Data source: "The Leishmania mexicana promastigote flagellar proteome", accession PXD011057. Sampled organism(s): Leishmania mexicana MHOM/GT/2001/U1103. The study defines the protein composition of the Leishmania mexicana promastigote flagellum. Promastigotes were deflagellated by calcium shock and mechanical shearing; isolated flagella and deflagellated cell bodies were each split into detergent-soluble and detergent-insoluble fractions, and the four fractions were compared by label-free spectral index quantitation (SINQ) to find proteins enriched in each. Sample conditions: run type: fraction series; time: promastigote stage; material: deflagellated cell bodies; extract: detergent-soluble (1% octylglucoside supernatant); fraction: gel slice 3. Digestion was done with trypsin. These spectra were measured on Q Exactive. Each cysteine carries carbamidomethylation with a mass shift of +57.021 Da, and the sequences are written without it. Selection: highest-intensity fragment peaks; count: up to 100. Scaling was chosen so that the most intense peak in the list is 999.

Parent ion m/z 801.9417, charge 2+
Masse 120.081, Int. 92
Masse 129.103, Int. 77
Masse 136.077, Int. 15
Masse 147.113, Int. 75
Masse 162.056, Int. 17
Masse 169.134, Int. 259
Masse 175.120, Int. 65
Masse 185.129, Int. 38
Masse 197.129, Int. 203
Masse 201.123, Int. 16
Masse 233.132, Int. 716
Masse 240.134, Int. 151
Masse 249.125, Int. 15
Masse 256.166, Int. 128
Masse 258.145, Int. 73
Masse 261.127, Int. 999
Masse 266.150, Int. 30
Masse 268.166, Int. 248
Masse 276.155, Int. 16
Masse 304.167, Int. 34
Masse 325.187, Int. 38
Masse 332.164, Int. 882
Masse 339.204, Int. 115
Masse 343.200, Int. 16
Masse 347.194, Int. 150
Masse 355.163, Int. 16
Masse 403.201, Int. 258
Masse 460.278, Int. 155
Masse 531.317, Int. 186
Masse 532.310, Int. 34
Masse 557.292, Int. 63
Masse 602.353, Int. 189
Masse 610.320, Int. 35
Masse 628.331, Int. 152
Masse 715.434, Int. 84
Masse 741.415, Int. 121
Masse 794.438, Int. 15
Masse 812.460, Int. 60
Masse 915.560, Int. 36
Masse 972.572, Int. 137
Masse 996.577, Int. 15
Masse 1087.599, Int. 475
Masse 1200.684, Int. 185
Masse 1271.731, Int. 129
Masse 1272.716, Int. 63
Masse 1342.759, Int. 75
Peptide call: M[Oxidation]LAALN[Deamidated]GISLAALAEK - 99%
Calculated monoisotopic mass: 1601.8698 Da
Intensity explained: 82%
Bond coverage: 13 of 15
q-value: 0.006
Protein: Uncharacterized protein (LMXM_17_0010, E9ARC2)
Protein positions: 125-140
Taxon: Leishmania mexicana
Measured neutral mass: 1601.869 Da
Identified fragments: 129.103 = y1-H2O, 147.113 = y1, 185.129 = internal-LA, 197.129 = b2-CH4SO, 201.123 = internal-IS, 233.132 = a2, 256.166 = internal-LAA, 258.145 = y2-H2O, 261.127 = b2, 268.166 = b3-CH4SO, 276.155 = y2, 304.167 = a3, 332.164 = b3, 339.204 = b4-CH4SO, 343.200 = internal-SLAA, 347.194 = y3, 403.201 = b4, 460.278 = y4, 531.317 = y5, 602.353 = y6, 715.434 = y7, 915.560 = y9, 972.572 = y10, 1087.599 = y11, 1200.684 = y12, 1271.731 = y13, 1342.759 = y14